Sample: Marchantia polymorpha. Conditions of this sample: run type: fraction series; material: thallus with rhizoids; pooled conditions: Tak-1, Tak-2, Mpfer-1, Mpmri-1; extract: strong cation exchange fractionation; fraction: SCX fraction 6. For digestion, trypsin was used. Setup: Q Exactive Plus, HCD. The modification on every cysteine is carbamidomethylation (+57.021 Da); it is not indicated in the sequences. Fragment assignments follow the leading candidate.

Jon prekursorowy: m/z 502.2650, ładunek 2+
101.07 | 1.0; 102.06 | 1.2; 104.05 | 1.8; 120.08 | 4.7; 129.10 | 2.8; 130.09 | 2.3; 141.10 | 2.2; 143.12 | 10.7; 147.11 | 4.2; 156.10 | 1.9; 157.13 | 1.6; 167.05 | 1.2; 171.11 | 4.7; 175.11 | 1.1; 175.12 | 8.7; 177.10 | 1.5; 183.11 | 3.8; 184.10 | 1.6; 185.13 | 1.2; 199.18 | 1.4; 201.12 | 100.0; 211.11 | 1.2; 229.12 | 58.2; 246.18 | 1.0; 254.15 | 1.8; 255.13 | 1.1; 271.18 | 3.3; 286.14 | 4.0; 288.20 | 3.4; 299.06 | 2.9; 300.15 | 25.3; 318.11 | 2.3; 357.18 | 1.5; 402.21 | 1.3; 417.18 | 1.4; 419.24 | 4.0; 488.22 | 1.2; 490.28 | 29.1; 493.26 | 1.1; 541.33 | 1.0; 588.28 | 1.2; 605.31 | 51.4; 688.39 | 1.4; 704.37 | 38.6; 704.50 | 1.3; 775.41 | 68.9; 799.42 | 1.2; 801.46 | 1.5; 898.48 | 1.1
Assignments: 104.05 is imm. M; 143.12 is internal AV-CO; 157.13 is internal LA-CO; 171.11 is internal AV; 175.12 is y1; 185.13 is internal LA; 201.12 is a2; 211.11 is b2-H2O; 229.12 is b2; 271.18 is y2-NH3; 286.14 is internal AVD; 288.20 is y2; 300.15 is b3; 318.11 is internal DAM; 357.18 is internal AVDA; 402.21 is y3-NH3; 417.18 is internal VDAM; 419.24 is y3; 490.28 is y4; 493.26 is parent-H2O++; 588.28 is y5-NH3; 605.31 is y5; 704.37 is y6; 775.41 is y7
Leading candidate: DLAVDAMIR
Match confidence: 99%
Monoisotopic mass: 1002.5168 Da | Precursor error: -1.4 ppm | Backbone bonds with an ion: 7 of 8 | Precursor neutral mass: 1002.515 Da